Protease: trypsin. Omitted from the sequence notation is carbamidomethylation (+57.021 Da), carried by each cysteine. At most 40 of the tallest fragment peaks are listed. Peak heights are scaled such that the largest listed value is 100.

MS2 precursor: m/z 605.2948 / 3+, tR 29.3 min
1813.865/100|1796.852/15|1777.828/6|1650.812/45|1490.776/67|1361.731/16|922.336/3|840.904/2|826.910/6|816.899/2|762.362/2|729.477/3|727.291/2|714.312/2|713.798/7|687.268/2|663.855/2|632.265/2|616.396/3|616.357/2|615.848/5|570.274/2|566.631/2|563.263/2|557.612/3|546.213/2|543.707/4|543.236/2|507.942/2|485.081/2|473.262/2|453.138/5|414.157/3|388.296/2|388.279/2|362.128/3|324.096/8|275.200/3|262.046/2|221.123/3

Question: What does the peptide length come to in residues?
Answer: 14 residues long.

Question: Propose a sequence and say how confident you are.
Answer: YCEMSREELLDLKK
Match confidence: 99%

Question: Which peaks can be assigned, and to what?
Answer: y2 275.200; b2 324.096; b6++ 414.157; b3 453.138; y10++ 615.848; y5 616.396; b11++ 713.798; y6 729.477; y13-H2O++ 816.899; y11 1361.731; y12 1490.776; y13 1650.812; precursor 1813.865

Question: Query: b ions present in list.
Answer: b2, b3, b6 and b11.

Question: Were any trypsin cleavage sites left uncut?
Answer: 2, located after R6 and K13.

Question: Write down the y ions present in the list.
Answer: y2, y5, y6, y10, y11, y12 and y13.

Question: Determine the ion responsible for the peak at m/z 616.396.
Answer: The peak at m/z 616.396 belongs to y5, i.e. the last 5 residues (LDLKK), charge 1+.